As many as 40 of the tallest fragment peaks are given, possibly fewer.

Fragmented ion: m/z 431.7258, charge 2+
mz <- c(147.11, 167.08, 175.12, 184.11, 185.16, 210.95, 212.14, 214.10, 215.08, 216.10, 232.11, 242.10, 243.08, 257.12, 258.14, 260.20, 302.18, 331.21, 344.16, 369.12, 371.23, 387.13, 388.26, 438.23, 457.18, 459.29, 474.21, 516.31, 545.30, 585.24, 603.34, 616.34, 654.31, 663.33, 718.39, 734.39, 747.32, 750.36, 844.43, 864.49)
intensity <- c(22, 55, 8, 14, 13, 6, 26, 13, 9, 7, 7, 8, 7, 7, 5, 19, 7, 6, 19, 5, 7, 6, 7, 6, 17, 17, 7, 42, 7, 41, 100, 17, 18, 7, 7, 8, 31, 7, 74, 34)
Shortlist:
* QMSGAQIK [confident]
Error: -0.9 ppm | Share of listed intensity explained: 48% | Bonds covered: 7 of 7 | Residues the ladder does not order: none
Annotated peaks: y6 603.34, y5 516.31, b6-H2O 585.24, y1 147.11, y2 260.20, SGAQ internal 344.16, b5-H2O 457.18, y4 459.29, y7 734.39, b2-H2O 242.10, y3-NH3 371.23, y6²⁺ 302.18, SGA internal 216.10, y3 388.26, a2 232.11, b2-NH3 243.08, GAQ internal 257.12, b4-NH3 387.13

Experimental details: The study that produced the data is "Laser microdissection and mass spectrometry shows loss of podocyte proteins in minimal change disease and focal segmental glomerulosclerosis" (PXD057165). This sample is of Homo sapiens origin. Observational proteomic study comparing podocyte proteins in laser-microdissected glomeruli from kidney biopsies of adults with minimal change disease and primary focal segmental glomerulosclerosis against membranous nephropathy (proteinuric control) and time-zero kidney transplant biopsies (nonproteinuric control). Each case was processed and analysed separately by label-free LC-MS/MS. The sample: material: kidney glomeruli (laser-microdissected, FFPE biopsy); clinical group: membranous nephropathy. Cleaved with trypsin. Data acquired on Q Exactive.